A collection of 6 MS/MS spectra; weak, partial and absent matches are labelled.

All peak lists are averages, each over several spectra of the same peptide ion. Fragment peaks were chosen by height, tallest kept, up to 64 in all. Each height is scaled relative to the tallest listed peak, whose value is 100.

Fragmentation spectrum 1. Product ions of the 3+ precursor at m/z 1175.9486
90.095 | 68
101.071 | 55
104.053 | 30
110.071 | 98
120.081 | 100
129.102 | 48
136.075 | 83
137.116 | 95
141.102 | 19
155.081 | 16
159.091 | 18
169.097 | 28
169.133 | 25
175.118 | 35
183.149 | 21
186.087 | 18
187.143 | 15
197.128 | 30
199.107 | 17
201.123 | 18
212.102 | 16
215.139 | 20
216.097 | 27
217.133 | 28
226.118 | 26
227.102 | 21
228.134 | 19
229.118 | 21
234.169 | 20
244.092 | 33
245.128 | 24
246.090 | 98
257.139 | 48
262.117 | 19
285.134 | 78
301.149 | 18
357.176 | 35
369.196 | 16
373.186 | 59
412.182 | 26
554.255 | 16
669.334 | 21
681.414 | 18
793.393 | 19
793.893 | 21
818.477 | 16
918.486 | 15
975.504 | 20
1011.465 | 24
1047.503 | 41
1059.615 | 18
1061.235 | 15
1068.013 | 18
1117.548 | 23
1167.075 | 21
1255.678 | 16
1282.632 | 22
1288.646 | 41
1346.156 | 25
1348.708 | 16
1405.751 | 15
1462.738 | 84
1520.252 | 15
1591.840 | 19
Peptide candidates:
1. MNVPFQLADSALDKLFLEESFAAGLHALKGHR | 0.90
Order not fixed by the main ion series: M1-N2, P4-L7, A8-D9, S10-A22, A23-L25, A27-K29, G30-H31
Fragment assignments:
90.095 | 68 (none)
101.071 | 55 (imm Q)
104.053 | 30 (imm M)
110.071 | 98 (imm H)
120.081 | 100 (imm F)
129.102 | 48 (none)
136.075 | 83 (none)
137.116 | 95 (none)
141.102 | 19 (none)
155.081 | 16 (none)
159.091 | 18 (none)
169.097 | 28 (none)
169.133 | 25 (none)
175.118 | 35 (y1)
183.149 | 21 (none)
186.087 | 18 (none)
187.143 | 15 (none)
197.128 | 30 (none)
199.107 | 17 (none)
201.123 | 18 (none)
212.102 | 16 (none)
215.139 | 20 (none)
216.097 | 27 (none)
217.133 | 28 (none)
226.118 | 26 (none)
227.102 | 21 (none)
228.134 | 19 (none)
229.118 | 21 (none)
234.169 | 20 (none)
244.092 | 33 (none)
245.128 | 24 (none)
246.090 | 98 (b2)
257.139 | 48 (none)
262.117 | 19 (none)
285.134 | 78 (none)
301.149 | 18 (none)
357.176 | 35 (none)
369.196 | 16 (y3)
373.186 | 59 (int(PFQ))
412.182 | 26 (none)
554.255 | 16 (none)
669.334 | 21 (none)
681.414 | 18 (y6)
793.393 | 19 (none)
793.893 | 21 (none)
818.477 | 16 (y7)
918.486 | 15 (none)
975.504 | 20 (none)
1011.465 | 24 (none)
1047.503 | 41 (none)
1059.615 | 18 (y10)
1061.235 | 15 (y29+++)
1068.013 | 18 (none)
1117.548 | 23 (none)
1167.075 | 21 (none)
1255.678 | 16 (y23++)
1282.632 | 22 (none)
1288.646 | 41 (none)
1346.156 | 25 (none)
1348.708 | 16 (y25++)
1405.751 | 15 (none)
1462.738 | 84 (none)
1520.252 | 15 (none)
1591.840 | 19 (none)

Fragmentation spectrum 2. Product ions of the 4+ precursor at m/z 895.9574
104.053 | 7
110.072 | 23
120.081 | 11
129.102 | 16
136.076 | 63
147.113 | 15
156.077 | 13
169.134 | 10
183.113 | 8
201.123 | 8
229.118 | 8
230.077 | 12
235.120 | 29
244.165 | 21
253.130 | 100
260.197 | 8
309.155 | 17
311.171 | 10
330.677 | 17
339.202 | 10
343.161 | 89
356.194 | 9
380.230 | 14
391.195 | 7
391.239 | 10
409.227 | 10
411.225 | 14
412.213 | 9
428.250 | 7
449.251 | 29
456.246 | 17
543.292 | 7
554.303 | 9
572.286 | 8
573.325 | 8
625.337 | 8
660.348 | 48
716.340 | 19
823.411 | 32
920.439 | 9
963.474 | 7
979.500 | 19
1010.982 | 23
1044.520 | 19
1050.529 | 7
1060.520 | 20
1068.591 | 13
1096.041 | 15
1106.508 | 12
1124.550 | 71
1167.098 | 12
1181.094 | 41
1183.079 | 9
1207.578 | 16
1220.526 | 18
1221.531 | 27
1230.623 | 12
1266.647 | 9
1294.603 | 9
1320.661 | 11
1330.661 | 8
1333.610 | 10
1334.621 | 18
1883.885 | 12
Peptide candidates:
1. MREIADSIGAYLFVDMAHVAGLVAAGVYPNPVPH | 0.99
Order not fixed by the main ion series: M1-D6, S7-A10, F13-H18, G26-V27, P29-N30, P31-V32
Fragment assignments:
104.053 | 7 (imm M)
110.072 | 23 (imm H)
120.081 | 11 (imm F)
129.102 | 16 (none)
136.076 | 63 (imm Y)
147.113 | 15 (none)
156.077 | 13 (y1)
169.134 | 10 (none)
183.113 | 8 (int(SI-H2O))
201.123 | 8 (int(SI))
229.118 | 8 (none)
230.077 | 12 (none)
235.120 | 29 (y2-H2O)
244.165 | 21 (none)
253.130 | 100 (y2)
260.197 | 8 (none)
309.155 | 17 (int(PNP))
311.171 | 10 (int(NPV))
330.677 | 17 (y6++)
339.202 | 10 (none)
343.161 | 89 (none)
356.194 | 9 (none)
380.230 | 14 (none)
391.195 | 7 (int(AGVY))
391.239 | 10 (none)
409.227 | 10 (none)
411.225 | 14 (none)
412.213 | 9 (y7++)
428.250 | 7 (none)
449.251 | 29 (y4)
456.246 | 17 (none)
543.292 | 7 (none)
554.303 | 9 (none)
572.286 | 8 (none)
573.325 | 8 (none)
625.337 | 8 (none)
660.348 | 48 (y6)
716.340 | 19 (b6)
823.411 | 32 (y7)
920.439 | 9 (none)
963.474 | 7 (none)
979.500 | 19 (y9)
1010.982 | 23 (b18++)
1044.520 | 19 (b10)
1050.529 | 7 (y10)
1060.520 | 20 (b19++)
1068.591 | 13 (none)
1096.041 | 15 (b20++)
1106.508 | 12 (none)
1124.550 | 71 (b21++)
1167.098 | 12 (none)
1181.094 | 41 (b22++)
1183.079 | 9 (none)
1207.578 | 16 (b11)
1220.526 | 18 (none)
1221.531 | 27 (none)
1230.623 | 12 (b23++)
1266.647 | 9 (none)
1294.603 | 9 (none)
1320.661 | 11 (b12)
1330.661 | 8 (none)
1333.610 | 10 (none)
1334.621 | 18 (none)
1883.885 | 12 (none)

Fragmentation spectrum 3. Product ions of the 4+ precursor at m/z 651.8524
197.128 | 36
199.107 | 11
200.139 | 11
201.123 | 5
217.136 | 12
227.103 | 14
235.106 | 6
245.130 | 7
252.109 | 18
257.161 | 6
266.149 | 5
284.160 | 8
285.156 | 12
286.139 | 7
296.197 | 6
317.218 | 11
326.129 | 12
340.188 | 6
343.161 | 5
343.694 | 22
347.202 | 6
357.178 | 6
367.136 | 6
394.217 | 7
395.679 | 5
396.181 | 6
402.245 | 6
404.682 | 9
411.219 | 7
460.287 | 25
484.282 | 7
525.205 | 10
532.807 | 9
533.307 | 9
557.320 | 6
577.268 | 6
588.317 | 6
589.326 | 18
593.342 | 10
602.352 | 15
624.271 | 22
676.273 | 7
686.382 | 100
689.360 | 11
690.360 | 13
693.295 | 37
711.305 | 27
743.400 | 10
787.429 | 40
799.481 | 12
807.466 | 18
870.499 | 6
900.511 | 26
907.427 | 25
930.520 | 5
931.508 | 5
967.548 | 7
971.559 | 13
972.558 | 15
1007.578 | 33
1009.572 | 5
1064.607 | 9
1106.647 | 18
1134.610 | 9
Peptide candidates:
1. NLGIELTDDQLNITPPPDVNGLKK | 0.60
2. anything else | 0.40
Fragment assignments:
197.128 | 36 (none)
199.107 | 11 (none)
200.139 | 11 (a2)
201.123 | 5 (none)
217.136 | 12 (none)
227.103 | 14 (none)
235.106 | 6 (none)
245.130 | 7 (none)
252.109 | 18 (none)
257.161 | 6 (a3)
266.149 | 5 (none)
284.160 | 8 (none)
285.156 | 12 (b3)
286.139 | 7 (none)
296.197 | 6 (none)
317.218 | 11 (none)
326.129 | 12 (none)
340.188 | 6 (none)
343.161 | 5 (none)
343.694 | 22 (none)
347.202 | 6 (none)
357.178 | 6 (none)
367.136 | 6 (none)
394.217 | 7 (none)
395.679 | 5 (none)
396.181 | 6 (none)
402.245 | 6 (none)
404.682 | 9 (none)
411.219 | 7 (none)
460.287 | 25 (none)
484.282 | 7 (y9++)
525.205 | 10 (none)
532.807 | 9 (y10++)
533.307 | 9 (y10++ 13C)
557.320 | 6 (none)
577.268 | 6 (none)
588.317 | 6 (none)
589.326 | 18 (none)
593.342 | 10 (none)
602.352 | 15 (none)
624.271 | 22 (none)
676.273 | 7 (none)
686.382 | 100 (none)
689.360 | 11 (none)
690.360 | 13 (none)
693.295 | 37 (none)
711.305 | 27 (none)
743.400 | 10 (none)
787.429 | 40 (none)
799.481 | 12 (none)
807.466 | 18 (none)
870.499 | 6 (y8)
900.511 | 26 (none)
907.427 | 25 (none)
930.520 | 5 (none)
931.508 | 5 (none)
967.548 | 7 (y9)
971.559 | 13 (none)
972.558 | 15 (none)
1007.578 | 33 (none)
1009.572 | 5 (none)
1064.607 | 9 (y10)
1106.647 | 18 (none)
1134.610 | 9 (none)

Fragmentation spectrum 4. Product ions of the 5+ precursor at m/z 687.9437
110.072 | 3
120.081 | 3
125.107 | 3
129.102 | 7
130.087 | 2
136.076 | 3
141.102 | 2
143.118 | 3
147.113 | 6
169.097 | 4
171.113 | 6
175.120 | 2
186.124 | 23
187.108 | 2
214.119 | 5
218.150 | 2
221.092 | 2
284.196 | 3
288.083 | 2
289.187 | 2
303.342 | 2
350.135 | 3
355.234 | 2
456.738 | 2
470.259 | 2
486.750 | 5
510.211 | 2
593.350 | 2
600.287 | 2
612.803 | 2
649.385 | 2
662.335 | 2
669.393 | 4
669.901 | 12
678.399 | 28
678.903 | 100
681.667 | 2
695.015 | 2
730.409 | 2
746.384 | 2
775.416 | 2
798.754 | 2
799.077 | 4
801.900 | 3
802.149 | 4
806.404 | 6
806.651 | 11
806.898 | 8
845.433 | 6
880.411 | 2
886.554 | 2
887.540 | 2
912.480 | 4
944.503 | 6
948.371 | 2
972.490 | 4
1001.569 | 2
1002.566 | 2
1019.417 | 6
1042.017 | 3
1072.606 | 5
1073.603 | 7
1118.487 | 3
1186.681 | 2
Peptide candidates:
1. NVGDDLNEGKPTLPLLHAM(+15.99)HHGTPEQAQMIR | 0.60
2. anything else | 0.40
Fragment assignments:
110.072 | 3 (imm H)
120.081 | 3 (none)
125.107 | 3 (none)
129.102 | 7 (none)
130.087 | 2 (none)
136.076 | 3 (none)
141.102 | 2 (none)
143.118 | 3 (none)
147.113 | 6 (none)
169.097 | 4 (none)
171.113 | 6 (none)
175.120 | 2 (y1)
186.124 | 23 (a2)
187.108 | 2 (none)
214.119 | 5 (b2)
218.150 | 2 (none)
221.092 | 2 (none)
284.196 | 3 (none)
288.083 | 2 (none)
289.187 | 2 (none)
303.342 | 2 (none)
350.135 | 3 (none)
355.234 | 2 (none)
456.738 | 2 (none)
470.259 | 2 (none)
486.750 | 5 (y8++)
510.211 | 2 (none)
593.350 | 2 (none)
600.287 | 2 (none)
612.803 | 2 (none)
649.385 | 2 (none)
662.335 | 2 (none)
669.393 | 4 (none)
669.901 | 12 (none)
678.399 | 28 (none)
678.903 | 100 (none)
681.667 | 2 (none)
695.015 | 2 (y18+++)
730.409 | 2 (none)
746.384 | 2 (none)
775.416 | 2 (none)
798.754 | 2 (y21+++)
799.077 | 4 (y21+++ 13C)
801.900 | 3 (none)
802.149 | 4 (none)
806.404 | 6 (none)
806.651 | 11 (none)
806.898 | 8 (none)
845.433 | 6 (none)
880.411 | 2 (y15++)
886.554 | 2 (none)
887.540 | 2 (none)
912.480 | 4 (none)
944.503 | 6 (none)
948.371 | 2 (none)
972.490 | 4 (y8)
1001.569 | 2 (none)
1002.566 | 2 (none)
1019.417 | 6 (none)
1042.017 | 3 (y18++)
1072.606 | 5 (none)
1073.603 | 7 (none)
1118.487 | 3 (none)
1186.681 | 2 (none)

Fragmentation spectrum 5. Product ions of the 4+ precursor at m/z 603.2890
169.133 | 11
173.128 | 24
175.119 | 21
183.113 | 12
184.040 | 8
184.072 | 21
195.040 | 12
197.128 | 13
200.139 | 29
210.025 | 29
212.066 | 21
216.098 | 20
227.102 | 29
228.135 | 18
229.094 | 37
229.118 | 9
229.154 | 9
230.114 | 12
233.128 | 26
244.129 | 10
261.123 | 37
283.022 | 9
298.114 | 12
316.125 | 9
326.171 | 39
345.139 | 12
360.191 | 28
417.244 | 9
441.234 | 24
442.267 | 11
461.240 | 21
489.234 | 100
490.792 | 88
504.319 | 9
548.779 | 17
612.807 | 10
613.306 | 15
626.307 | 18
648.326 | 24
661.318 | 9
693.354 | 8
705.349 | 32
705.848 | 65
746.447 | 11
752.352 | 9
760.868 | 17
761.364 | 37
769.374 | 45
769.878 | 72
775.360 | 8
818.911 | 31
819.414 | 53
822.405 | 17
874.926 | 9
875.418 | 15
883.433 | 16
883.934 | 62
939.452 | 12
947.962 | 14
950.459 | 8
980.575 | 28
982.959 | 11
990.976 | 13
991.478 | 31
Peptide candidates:
1. NNSLSQEVQN(+0.98)AQHQREELER | 0.99
Order not fixed by the main ion series: H13-E17, L18-E19
Fragment assignments:
169.133 | 11 (none)
173.128 | 24 (none)
175.119 | 21 (y1)
183.113 | 12 (none)
184.040 | 8 (none)
184.072 | 21 (none)
195.040 | 12 (none)
197.128 | 13 (none)
200.139 | 29 (none)
210.025 | 29 (none)
212.066 | 21 (b2-NH3)
216.098 | 20 (none)
227.102 | 29 (none)
228.135 | 18 (none)
229.094 | 37 (b2)
229.118 | 9 (none)
229.154 | 9 (none)
230.114 | 12 (none)
233.128 | 26 (none)
244.129 | 10 (none)
261.123 | 37 (none)
283.022 | 9 (none)
298.114 | 12 (b3-H2O)
316.125 | 9 (b3)
326.171 | 39 (none)
345.139 | 12 (int(SQE))
360.191 | 28 (none)
417.244 | 9 (y3)
441.234 | 24 (none)
442.267 | 11 (none)
461.240 | 21 (none)
489.234 | 100 (none)
490.792 | 88 (none)
504.319 | 9 (none)
548.779 | 17 (y8++)
612.807 | 10 (y9++)
613.306 | 15 (y9++ 13C)
626.307 | 18 (b6-H2O)
648.326 | 24 (y10++)
661.318 | 9 (y16+++)
693.354 | 8 (none)
705.349 | 32 (none)
705.848 | 65 (y11++)
746.447 | 11 (none)
752.352 | 9 (none)
760.868 | 17 (y12-H2O++)
761.364 | 37 (y12-NH3++)
769.374 | 45 (none)
769.878 | 72 (y12++)
775.360 | 8 (none)
818.911 | 31 (none)
819.414 | 53 (y13++)
822.405 | 17 (none)
874.926 | 9 (y14-H2O++)
875.418 | 15 (y14-NH3++)
883.433 | 16 (none)
883.934 | 62 (y14++)
939.452 | 12 (y15-NH3++)
947.962 | 14 (y15++)
950.459 | 8 (none)
980.575 | 28 (none)
982.959 | 11 (y16-NH3++)
990.976 | 13 (none)
991.478 | 31 (y16++)

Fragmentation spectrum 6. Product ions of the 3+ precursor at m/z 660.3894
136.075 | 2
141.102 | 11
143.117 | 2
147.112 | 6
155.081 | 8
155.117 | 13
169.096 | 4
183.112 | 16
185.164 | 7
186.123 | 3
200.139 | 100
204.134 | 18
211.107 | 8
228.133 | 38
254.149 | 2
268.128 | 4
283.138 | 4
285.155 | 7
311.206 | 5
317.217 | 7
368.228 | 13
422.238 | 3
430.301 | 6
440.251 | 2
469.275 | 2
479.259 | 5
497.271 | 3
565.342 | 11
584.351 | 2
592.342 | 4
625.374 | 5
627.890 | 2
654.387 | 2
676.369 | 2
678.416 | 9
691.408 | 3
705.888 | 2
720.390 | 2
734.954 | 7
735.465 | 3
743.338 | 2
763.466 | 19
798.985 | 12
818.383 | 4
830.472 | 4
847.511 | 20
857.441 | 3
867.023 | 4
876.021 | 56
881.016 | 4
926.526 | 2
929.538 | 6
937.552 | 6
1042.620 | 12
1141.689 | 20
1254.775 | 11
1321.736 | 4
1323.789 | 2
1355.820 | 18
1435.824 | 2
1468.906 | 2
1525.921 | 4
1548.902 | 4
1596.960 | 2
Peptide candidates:
1. N(+0.98)IGPAGLTIVIVREDLLGK | 0.99
Order not fixed by the main ion series: N1-I2, R13-D15
Fragment assignments:
136.075 | 2 (none)
141.102 | 11 (int(PA-CO))
143.117 | 2 (none)
147.112 | 6 (y1)
155.081 | 8 (int(GP))
155.117 | 13 (none)
169.096 | 4 (int(PA))
183.112 | 16 (none)
185.164 | 7 (none)
186.123 | 3 (y2-H2O)
200.139 | 100 (none)
204.134 | 18 (y2)
211.107 | 8 (b2-H2O)
228.133 | 38 (none)
254.149 | 2 (none)
268.128 | 4 (b3-H2O)
283.138 | 4 (int(GPAG))
285.155 | 7 (none)
311.206 | 5 (none)
317.217 | 7 (y3)
368.228 | 13 (none)
422.238 | 3 (none)
430.301 | 6 (y4)
440.251 | 2 (int(PAGLT))
469.275 | 2 (none)
479.259 | 5 (none)
497.271 | 3 (none)
565.342 | 11 (y16+++)
584.351 | 2 (y17+++)
592.342 | 4 (none)
625.374 | 5 (none)
627.890 | 2 (y11++)
654.387 | 2 (precursor-H2O+++)
676.369 | 2 (none)
678.416 | 9 (y12++)
691.408 | 3 (none)
705.888 | 2 (none)
720.390 | 2 (none)
734.954 | 7 (y13++)
735.465 | 3 (y13++ 13C)
743.338 | 2 (none)
763.466 | 19 (y14++)
798.985 | 12 (y15++)
818.383 | 4 (none)
830.472 | 4 (y7)
847.511 | 20 (y16++)
857.441 | 3 (none)
867.023 | 4 (y17-H2O++)
876.021 | 56 (y17++)
881.016 | 4 (none)
926.526 | 2 (none)
929.538 | 6 (y8)
937.552 | 6 (none)
1042.620 | 12 (y9)
1141.689 | 20 (y10)
1254.775 | 11 (y11)
1321.736 | 4 (none)
1323.789 | 2 (none)
1355.820 | 18 (y12)
1435.824 | 2 (none)
1468.906 | 2 (y13)
1525.921 | 4 (y14)
1548.902 | 4 (none)
1596.960 | 2 (y15)

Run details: Species sampled: Escherichia coli. Peptide fragmentation: HCD.